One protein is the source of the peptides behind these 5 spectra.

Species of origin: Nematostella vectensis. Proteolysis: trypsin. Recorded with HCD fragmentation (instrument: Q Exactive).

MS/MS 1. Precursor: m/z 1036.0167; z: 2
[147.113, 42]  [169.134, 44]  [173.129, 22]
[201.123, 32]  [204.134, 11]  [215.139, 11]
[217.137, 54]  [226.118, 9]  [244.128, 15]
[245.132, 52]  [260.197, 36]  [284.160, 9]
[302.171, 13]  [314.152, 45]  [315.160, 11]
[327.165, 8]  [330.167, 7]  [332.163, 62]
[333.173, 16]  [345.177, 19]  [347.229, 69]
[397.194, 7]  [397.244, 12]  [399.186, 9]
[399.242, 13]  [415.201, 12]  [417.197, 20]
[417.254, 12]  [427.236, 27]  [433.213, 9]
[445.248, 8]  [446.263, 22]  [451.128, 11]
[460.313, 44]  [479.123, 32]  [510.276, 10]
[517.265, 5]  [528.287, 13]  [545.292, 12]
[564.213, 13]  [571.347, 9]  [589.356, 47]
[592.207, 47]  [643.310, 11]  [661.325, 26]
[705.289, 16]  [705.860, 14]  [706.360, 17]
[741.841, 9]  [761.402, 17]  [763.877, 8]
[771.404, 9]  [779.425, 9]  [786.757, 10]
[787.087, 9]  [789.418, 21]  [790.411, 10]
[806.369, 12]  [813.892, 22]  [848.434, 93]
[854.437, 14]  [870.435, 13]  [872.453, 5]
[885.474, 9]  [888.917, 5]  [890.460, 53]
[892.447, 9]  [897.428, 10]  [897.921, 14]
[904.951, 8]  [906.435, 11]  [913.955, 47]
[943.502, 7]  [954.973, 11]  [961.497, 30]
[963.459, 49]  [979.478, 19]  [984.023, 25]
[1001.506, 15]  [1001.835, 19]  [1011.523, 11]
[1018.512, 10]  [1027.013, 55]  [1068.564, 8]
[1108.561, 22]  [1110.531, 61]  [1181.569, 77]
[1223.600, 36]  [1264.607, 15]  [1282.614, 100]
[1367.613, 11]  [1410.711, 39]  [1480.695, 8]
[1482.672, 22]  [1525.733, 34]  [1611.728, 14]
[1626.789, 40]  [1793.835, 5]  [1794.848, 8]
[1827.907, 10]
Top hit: LMSLTDKTAFDSGDELSIK
ID confidence: high, 99%
Matched peaks:
| m/z | ion |
|---|---|
| 147.11 | y1 |
| 260.20 | y2 |
| 347.23 | y3 |
| 460.31 | y4 |
| 589.36 | y5 |
| 761.40 | y7 |
| 848.43 | y8 |
| 963.46 | y9 |
| 1110.53 | y10 |
| 1181.57 | y11 |
| 1282.61 | y12 |
| 1410.71 | y13 |
| 705.86 | y13 2+ |
| 1525.73 | y14 |
| 1626.79 | y15 |
| 813.89 | y15 2+ |
| 870.44 | y16 2+ |
| 913.96 | y17 2+ |
| 979.48 | y18 2+ |
| 245.13 | b2 |
| 332.16 | b3 |
| 445.25 | b4 |
| 661.33 | b6 |
| 789.42 | b7 |
| 890.46 | b8 |
| 961.50 | b9 |
| 1108.56 | b10 |
| 1223.60 | b11 |
| 1482.67 | b14 |
| 741.84 | b14 2+ |
| 1611.73 | b15 |
| 806.37 | b15 2+ |
| 906.44 | b17 2+ |
| 571.35 | y5-H2O |
| 1264.61 | y12-H2O |
| 904.95 | y17-H2O 2+ |
| 314.15 | b3-H2O |
| 427.24 | b4-H2O |
| 528.29 | b5-H2O |
| 643.31 | b6-H2O |
| 771.40 | b7-H2O |
| 872.45 | b8-H2O |
| 943.50 | b9-H2O |
| 1793.84 | b17-H2O |
| 897.43 | b17-H2O 2+ |
| 897.92 | b17-NH3 2+ |
| 217.14 | a2 |
| 417.25 | a4 |
| 1027.01 | parent-H2O 2+ |
| 173.13 | SL-CO internal |
| 201.12 | SL internal |
| 215.14 | LT internal |
| 244.13 | DK internal |
| 284.16 | SLT-H2O internal |
| 302.17 | SLT internal |
| 327.17 | TDK-H2O internal |
| 330.17 | LTD internal |
| 345.18 | TDK internal |
| 417.20 | SLTD internal |
| 433.21 | MSLT internal |
| 706.36 | y13 2+ isotope |
| 1794.85 | b17-H2O isotope |

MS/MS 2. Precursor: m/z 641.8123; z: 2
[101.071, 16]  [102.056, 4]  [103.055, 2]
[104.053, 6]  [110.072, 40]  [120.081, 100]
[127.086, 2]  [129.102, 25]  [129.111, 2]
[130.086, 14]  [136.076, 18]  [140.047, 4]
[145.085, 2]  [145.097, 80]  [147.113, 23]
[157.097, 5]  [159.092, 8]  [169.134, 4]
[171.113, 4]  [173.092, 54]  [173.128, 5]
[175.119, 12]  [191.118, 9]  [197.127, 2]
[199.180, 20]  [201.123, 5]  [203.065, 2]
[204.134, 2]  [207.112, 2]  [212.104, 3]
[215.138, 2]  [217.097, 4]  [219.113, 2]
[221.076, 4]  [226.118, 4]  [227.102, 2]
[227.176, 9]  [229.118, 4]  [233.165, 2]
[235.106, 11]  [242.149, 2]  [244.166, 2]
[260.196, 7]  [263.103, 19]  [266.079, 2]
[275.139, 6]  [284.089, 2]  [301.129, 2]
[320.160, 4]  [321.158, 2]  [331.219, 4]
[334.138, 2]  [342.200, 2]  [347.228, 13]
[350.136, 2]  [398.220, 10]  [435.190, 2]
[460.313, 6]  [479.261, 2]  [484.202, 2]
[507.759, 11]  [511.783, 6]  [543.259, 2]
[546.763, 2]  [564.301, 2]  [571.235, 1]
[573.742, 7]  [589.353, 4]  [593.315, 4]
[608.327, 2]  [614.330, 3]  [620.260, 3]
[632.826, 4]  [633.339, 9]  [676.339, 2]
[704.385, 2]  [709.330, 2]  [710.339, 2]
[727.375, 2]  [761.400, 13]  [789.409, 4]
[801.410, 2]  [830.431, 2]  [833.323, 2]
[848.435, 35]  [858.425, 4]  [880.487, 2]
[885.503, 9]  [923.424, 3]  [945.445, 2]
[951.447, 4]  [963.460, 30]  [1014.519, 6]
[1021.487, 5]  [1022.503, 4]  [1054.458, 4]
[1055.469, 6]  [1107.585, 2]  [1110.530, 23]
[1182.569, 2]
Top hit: TAFDSGDELSIK
ID confidence: high, 99%
Matched peaks:
| m/z | ion |
|---|---|
| 147.11 | y1 |
| 260.20 | y2 |
| 347.23 | y3 |
| 460.31 | y4 |
| 589.35 | y5 |
| 704.39 | y6 |
| 761.40 | y7 |
| 848.44 | y8 |
| 963.46 | y9 |
| 1110.53 | y10 |
| 173.09 | b2 |
| 320.16 | b3 |
| 435.19 | b4 |
| 129.10 | y1-H2O |
| 130.09 | y1-NH3 |
| 830.43 | y8-H2O |
| 945.45 | y9-H2O |
| 546.76 | y10-H2O 2+ |
| 145.10 | a2 |
| 173.13 | LS-CO internal |
| 191.12 | AF-CO internal |
| 201.12 | LS internal |
| 203.07 | DS internal |
| 219.11 | AF internal |
| 235.11 | FD-CO internal |
| 263.10 | FD internal |
| 334.14 | AFD internal |
| 350.14 | FDS internal |
| 102.06 | E immonium |
| 120.08 | F immonium |

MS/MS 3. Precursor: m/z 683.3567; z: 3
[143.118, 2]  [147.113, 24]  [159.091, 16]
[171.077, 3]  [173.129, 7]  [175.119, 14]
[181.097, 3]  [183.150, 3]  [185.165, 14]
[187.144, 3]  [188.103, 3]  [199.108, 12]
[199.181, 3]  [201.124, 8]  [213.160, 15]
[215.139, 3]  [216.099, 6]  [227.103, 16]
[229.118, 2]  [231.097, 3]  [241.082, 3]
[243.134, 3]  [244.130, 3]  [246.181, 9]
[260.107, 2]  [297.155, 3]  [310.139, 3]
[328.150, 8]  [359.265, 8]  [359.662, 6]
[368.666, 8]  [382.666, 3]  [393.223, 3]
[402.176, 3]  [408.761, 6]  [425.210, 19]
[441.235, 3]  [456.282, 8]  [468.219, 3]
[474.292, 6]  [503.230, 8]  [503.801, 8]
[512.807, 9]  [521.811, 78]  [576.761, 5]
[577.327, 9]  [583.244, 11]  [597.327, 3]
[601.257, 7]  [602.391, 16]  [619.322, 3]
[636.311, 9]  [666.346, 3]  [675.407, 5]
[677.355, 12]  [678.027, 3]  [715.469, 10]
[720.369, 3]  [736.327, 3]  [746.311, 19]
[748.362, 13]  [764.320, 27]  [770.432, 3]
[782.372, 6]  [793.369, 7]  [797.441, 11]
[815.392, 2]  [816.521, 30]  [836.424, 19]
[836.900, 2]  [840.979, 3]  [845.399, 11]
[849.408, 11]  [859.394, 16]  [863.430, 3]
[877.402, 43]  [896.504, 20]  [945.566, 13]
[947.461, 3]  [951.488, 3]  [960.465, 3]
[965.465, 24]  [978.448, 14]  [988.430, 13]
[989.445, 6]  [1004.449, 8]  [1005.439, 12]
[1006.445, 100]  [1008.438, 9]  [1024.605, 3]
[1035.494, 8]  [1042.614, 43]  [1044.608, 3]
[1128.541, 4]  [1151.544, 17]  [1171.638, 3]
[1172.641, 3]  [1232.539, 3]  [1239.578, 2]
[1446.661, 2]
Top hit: EEARDYLEPETIKDLVK
ID confidence: high, 99%
Matched peaks:
| m/z | ion |
|---|---|
| 147.11 | y1 |
| 246.18 | y2 |
| 359.27 | y3 |
| 474.29 | y4 |
| 602.39 | y5 |
| 715.47 | y6 |
| 816.52 | y7 |
| 408.76 | y7 2+ |
| 945.57 | y8 |
| 1042.61 | y9 |
| 521.81 | y9 2+ |
| 597.33 | y15 3+ |
| 601.26 | b5 |
| 764.32 | b6 |
| 382.67 | b6 2+ |
| 877.40 | b7 |
| 1006.45 | b8 |
| 1232.54 | b10 |
| 1446.66 | b12 |
| 845.40 | b14 2+ |
| 951.49 | b16 2+ |
| 456.28 | y4-H2O |
| 1024.61 | y9-H2O |
| 512.81 | y9-H2O 2+ |
| 577.33 | y10-H2O 2+ |
| 241.08 | b2-H2O |
| 468.22 | b4-H2O |
| 583.24 | b5-H2O |
| 746.31 | b6-H2O |
| 859.39 | b7-H2O |
| 988.43 | b8-H2O |
| 836.90 | b14-NH3 2+ |
| 231.10 | a2 |
| 736.33 | a6 |
| 849.41 | a7 |
| 978.45 | a8 |
| 677.36 | parent-H2O 3+ |
| 185.17 | LV-CO internal |
| 187.14 | TI-CO internal |
| 199.11 | EP-CO internal |
| 201.12 | DL-CO internal |
| 213.16 | LV internal |
| 215.14 | TI internal |
| 227.10 | EP internal |
| 229.12 | DL internal |
| 243.13 | LE internal |
| 244.13 | KD internal |
| 310.14 | PET-H2O internal |
| 328.15 | PET internal |
| 441.24 | PETI internal |

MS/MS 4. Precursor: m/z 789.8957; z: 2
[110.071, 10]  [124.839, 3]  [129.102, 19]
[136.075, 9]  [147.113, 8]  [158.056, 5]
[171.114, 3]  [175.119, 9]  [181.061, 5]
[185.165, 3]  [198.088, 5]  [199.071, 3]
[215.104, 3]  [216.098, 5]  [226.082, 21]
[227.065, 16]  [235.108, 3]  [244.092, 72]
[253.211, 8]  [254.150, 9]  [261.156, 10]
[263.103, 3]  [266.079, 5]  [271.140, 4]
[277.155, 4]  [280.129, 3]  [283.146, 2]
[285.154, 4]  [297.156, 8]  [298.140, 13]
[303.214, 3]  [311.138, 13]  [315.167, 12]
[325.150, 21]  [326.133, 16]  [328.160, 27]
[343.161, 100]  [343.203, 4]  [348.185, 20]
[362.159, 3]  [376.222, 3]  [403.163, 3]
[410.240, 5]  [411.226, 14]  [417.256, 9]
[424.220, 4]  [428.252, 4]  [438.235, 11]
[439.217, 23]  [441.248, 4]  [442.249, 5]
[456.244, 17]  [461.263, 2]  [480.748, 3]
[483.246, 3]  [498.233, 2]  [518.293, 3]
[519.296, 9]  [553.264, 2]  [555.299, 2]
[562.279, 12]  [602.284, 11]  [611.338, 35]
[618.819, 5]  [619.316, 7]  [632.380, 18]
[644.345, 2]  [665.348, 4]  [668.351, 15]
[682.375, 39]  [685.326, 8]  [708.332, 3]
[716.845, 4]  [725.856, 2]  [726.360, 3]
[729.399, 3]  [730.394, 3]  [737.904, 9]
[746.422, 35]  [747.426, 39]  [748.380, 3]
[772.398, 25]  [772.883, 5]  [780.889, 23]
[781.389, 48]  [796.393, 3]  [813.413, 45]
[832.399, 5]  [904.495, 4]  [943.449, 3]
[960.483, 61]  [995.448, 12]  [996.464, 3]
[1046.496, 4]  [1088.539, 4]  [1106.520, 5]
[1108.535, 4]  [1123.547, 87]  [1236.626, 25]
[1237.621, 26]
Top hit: QDVIYFMAGHNRK
ID confidence: high, 99%
Matched peaks:
| m/z | ion |
|---|---|
| 147.11 | y1 |
| 303.21 | y2 |
| 417.26 | y3 |
| 611.34 | y5 |
| 682.38 | y6 |
| 813.41 | y7 |
| 960.48 | y8 |
| 480.75 | y8 2+ |
| 1123.55 | y9 |
| 562.28 | y9 2+ |
| 1236.63 | y10 |
| 618.82 | y10 2+ |
| 668.35 | y11 2+ |
| 244.09 | b2 |
| 343.16 | b3 |
| 456.24 | b4 |
| 619.32 | b5 |
| 716.85 | b12 2+ |
| 129.10 | y1-H2O |
| 665.35 | y6-NH3 |
| 796.39 | y7-NH3 |
| 943.45 | y8-NH3 |
| 1106.52 | y9-NH3 |
| 226.08 | b2-H2O |
| 227.07 | b2-NH3 |
| 325.15 | b3-H2O |
| 326.13 | b3-NH3 |
| 438.24 | b4-H2O |
| 439.22 | b4-NH3 |
| 602.28 | b5-NH3 |
| 708.33 | b12-NH3 2+ |
| 216.10 | a2 |
| 315.17 | a3 |
| 428.25 | a4 |
| 780.89 | parent-H2O 2+ |
| 781.39 | parent-NH3 2+ |
| 215.10 | DV internal |
| 277.16 | IY internal |
| 283.15 | YF-CO internal |
| 311.14 | YF internal |
| 376.22 | VIY internal |
| 424.22 | IYF internal |
| 110.07 | H immonium |
| 136.08 | Y immonium |
| 1237.62 | y10 isotope |

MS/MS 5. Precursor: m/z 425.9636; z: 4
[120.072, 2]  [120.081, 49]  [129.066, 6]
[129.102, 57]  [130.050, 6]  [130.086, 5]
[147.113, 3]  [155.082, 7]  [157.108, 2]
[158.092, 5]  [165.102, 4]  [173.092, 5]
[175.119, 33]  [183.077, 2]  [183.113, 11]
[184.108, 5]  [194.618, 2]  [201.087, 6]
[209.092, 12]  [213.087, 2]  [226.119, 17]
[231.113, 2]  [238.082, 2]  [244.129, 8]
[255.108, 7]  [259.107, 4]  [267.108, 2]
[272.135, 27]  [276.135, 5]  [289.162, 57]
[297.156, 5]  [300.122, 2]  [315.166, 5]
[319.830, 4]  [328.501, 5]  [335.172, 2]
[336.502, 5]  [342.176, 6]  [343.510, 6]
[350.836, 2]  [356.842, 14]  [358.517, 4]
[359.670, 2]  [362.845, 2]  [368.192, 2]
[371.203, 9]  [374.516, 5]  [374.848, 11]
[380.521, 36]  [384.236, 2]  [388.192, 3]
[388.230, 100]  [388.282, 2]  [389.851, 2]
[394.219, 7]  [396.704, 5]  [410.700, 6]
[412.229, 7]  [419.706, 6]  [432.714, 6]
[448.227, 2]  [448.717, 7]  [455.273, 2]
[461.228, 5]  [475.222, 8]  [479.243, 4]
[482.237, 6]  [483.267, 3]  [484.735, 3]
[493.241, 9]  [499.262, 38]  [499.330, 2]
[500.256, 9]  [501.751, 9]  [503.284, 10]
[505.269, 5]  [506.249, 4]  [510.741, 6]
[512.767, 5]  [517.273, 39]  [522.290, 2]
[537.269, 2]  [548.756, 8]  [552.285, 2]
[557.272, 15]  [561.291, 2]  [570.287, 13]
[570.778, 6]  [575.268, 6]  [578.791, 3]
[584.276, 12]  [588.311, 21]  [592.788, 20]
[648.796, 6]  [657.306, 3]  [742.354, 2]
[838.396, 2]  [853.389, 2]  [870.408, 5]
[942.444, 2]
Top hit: DKAEKHEFQAEVNR
ID confidence: high, 99%
Matched peaks:
| m/z | ion |
|---|---|
| 175.12 | y1 |
| 289.16 | y2 |
| 388.23 | y3 |
| 194.62 | y3 2+ |
| 517.27 | y4 |
| 588.31 | y5 |
| 244.13 | b2 |
| 315.17 | b3 |
| 419.71 | b7 2+ |
| 493.24 | b8 2+ |
| 557.27 | b9 2+ |
| 592.79 | b10 2+ |
| 657.31 | b11 2+ |
| 157.11 | y1-H2O |
| 158.09 | y1-NH3 |
| 272.14 | y2-NH3 |
| 371.20 | y3-NH3 |
| 499.26 | y4-H2O |
| 226.12 | b2-H2O |
| 297.16 | b3-H2O |
| 410.70 | b7-H2O 2+ |
| 548.76 | b9-NH3 2+ |
| 584.28 | b10-NH3 2+ |
| 648.80 | b11-NH3 2+ |
| 173.09 | AE-CO internal |
| 183.08 | AE-H2O internal |
| 201.09 | AE internal |
| 267.11 | HE internal |
| 276.14 | FQ internal |
| 120.08 | F immonium |

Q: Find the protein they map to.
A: Histidine kinase/HSP90-like ATPase domain-containing protein (NEMVEDRAFT_v1g181671, A7RT97).

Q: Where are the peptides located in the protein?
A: DKAEKHEFQAEVNR (74-87), LMSLTDKTAFDSGDELSIK (120-138), TAFDSGDELSIK (127-138), EEARDYLEPETIKDLVK (255-271), QDVIYFMAGHNRK (551-563).

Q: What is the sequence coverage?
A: 7%, that is 63 of 847 residues.